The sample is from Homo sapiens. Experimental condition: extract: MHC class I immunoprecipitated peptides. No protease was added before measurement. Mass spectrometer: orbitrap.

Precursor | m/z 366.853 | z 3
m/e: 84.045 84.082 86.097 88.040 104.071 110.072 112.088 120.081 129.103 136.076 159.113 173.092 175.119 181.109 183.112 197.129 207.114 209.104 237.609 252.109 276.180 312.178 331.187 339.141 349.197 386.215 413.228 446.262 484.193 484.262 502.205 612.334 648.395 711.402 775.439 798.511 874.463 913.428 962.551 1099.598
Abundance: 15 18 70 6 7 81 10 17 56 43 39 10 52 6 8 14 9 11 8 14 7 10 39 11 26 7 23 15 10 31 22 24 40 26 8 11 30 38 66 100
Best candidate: HNSYLATHR (99%)
Modified residues: none; Elemental formula: C47H71N17O14; Matched intensity: 37%; Backbone bonds with an ion: 7 of 8; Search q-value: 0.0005; Taxon: Homo sapiens; Observed mass: 1097.537 Da; Order taken from the database: H1-N2
Peak labels:
ion	m/z
Imm-H	110.072
Imm-L/I	86.097
y1	175.119
Imm-Y	136.076
y4	484.262
y3	413.228
b4	502.205
b2	252.109
b3	339.141
y2	312.178
b4-H2O	484.193
Imm-R-NH3	112.088
y3^2+	207.114